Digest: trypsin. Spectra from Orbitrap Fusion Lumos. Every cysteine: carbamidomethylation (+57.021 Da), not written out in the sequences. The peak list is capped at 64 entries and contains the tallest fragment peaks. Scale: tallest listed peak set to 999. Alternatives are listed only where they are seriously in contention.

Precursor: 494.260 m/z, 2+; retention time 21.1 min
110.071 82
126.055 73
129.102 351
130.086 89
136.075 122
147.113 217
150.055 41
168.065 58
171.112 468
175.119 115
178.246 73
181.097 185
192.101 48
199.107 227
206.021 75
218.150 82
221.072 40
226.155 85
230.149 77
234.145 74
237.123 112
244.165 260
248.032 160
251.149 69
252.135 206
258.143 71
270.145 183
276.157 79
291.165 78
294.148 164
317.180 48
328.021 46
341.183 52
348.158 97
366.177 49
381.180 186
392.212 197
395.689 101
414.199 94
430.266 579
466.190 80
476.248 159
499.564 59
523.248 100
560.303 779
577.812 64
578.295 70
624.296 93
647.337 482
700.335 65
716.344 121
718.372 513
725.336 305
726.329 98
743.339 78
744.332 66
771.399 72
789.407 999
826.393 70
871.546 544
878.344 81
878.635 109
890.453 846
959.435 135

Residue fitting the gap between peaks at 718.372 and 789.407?
The interval measures 71.035 and matches alanine (A), residue mass 71.037.

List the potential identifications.
#1 PTAASPATGSK, probability 99%

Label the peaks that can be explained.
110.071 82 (?)
126.055 73 (?)
129.102 351 (y1-H2O)
130.086 89 (y1-NH3)
136.075 122 (?)
147.113 217 (y1)
150.055 41 (?)
168.065 58 (?)
171.112 468 (a2)
175.119 115 (?)
178.246 73 (?)
181.097 185 (b2-H2O)
192.101 48 (?)
199.107 227 (b2)
206.021 75 (?)
218.150 82 (?)
221.072 40 (?)
226.155 85 (?)
230.149 77 (?)
234.145 74 (y2)
237.123 112 (?)
244.165 260 (?)
248.032 160 (?)
251.149 69 (?)
252.135 206 (b3-H2O)
258.143 71 (?)
270.145 183 (b3)
276.157 79 (?)
291.165 78 (y3)
294.148 164 (?)
317.180 48 (?)
328.021 46 (?)
341.183 52 (b4)
348.158 97 (?)
366.177 49 (?)
381.180 186 (?)
392.212 197 (y4)
395.689 101 (?)
414.199 94 (internal PATGS)
430.266 579 (?)
466.190 80 (?)
476.248 159 (?)
499.564 59 (?)
523.248 100 (?)
560.303 779 (y6)
577.812 64 (?)
578.295 70 (b7-H2O)
624.296 93 (?)
647.337 482 (y7)
700.335 65 (?)
716.344 121 (?)
718.372 513 (y8)
725.336 305 (?)
726.329 98 (?)
743.339 78 (?)
744.332 66 (?)
771.399 72 (y9-H2O)
789.407 999 (y9)
826.393 70 (?)
871.546 544 (?)
878.344 81 (?)
878.635 109 (?)
890.453 846 (y10)
959.435 135 (?)

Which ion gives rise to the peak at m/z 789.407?
That's y9 at m/z 789.407, in other words the last 9 residues (AASPATGSK), charge 1+.

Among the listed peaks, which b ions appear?
b2, b3 and b4.